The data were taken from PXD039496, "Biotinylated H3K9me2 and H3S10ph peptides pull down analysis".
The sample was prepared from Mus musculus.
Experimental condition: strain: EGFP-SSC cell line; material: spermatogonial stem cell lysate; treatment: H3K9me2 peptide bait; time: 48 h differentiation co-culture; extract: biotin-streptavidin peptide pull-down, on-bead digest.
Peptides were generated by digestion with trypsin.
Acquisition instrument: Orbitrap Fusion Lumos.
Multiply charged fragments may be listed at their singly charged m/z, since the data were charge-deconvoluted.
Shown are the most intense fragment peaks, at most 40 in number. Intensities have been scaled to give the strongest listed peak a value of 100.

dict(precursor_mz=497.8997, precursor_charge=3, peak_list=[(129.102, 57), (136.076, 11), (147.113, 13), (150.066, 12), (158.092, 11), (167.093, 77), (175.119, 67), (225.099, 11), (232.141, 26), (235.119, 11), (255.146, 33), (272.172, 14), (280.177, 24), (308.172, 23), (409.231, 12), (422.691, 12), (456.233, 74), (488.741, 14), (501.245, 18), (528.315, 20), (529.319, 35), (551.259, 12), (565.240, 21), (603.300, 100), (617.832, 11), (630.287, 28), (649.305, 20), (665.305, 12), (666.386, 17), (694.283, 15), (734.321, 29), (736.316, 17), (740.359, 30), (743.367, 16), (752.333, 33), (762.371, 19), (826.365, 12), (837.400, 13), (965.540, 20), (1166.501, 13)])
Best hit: (+57.02)-HLENNSHFGSHR
Match probability: 0.50
Also possible: H(+57.02)LENNSHFGSHR, 0.35
Positional isomers that this scan does not fully resolve.
Protein: ATP-dependent RNA helicase A (Dhx9, O70133)
Protein positions: 671-682
Observed mass: 1490.677 Da
Fragment assignments under the best match: y1 = 175.119, y4 = 456.233, y5 = 603.300, y6 = 740.359, y11++ = 649.305, b2 = 308.172, b4 = 551.259, b5 = 665.305, b6 = 752.333, y1-NH3 = 158.092, y10-H2O = 1166.501, b6-H2O = 734.321, a1 = 167.093, a2 = 280.177, int(SH) = 225.099